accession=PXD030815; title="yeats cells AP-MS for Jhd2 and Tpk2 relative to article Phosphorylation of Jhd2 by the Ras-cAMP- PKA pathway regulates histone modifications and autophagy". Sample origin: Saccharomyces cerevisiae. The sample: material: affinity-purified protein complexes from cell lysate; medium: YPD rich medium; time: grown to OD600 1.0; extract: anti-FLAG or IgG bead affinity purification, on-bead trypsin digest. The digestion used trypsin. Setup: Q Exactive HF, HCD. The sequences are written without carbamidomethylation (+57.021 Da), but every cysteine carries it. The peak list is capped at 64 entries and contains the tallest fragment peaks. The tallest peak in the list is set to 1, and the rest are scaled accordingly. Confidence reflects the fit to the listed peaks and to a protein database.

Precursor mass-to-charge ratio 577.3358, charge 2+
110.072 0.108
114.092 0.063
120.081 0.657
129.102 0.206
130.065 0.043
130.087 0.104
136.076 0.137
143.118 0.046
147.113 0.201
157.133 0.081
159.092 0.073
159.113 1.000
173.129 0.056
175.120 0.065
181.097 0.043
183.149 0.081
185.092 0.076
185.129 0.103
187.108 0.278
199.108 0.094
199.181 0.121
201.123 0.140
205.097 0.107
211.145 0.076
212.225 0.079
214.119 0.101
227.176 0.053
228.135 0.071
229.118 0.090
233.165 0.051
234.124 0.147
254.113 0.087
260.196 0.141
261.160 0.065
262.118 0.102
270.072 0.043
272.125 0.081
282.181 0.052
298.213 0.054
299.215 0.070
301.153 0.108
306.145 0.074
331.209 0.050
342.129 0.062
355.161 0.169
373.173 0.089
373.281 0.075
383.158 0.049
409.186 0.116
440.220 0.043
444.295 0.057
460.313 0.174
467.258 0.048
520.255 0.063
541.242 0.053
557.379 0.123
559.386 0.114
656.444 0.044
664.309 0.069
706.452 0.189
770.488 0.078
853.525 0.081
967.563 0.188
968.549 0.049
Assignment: SVNFFVSLLK (prob. 0.99)
Monoisotopic mass: 1152.6543 Da
Error: +2.4 ppm
Explained intensity: 59%
Backbone bonds with an ion: 8 of 9
From protein: Large ribosomal subunit protein uL1A (RPL1A, P0CX43)
Protein positions: 186-195
Organism: Saccharomyces cerevisiae
Observed mass: 1152.657 Da
Cleavage: one end was not made by the enzyme
Peaks accounted for: {"imm F": 120.081, "y1-H2O": 129.102, "y1-NH3": 130.087, "y1": 147.113, "a2": 159.113, "internal SL-CO": 173.129, "b2": 187.108, "internal LL-CO": 199.181, "internal SL": 201.123, "internal VN": 214.119, "internal LL": 227.176, "internal NF-CO": 234.124, "y2": 260.196, "internal NF": 262.118, "b3": 301.153, "y3": 373.281, "internal NFF": 409.186, "y4": 460.313, "y5": 559.386, "y6": 706.452, "y7": 853.525, "y8": 967.563}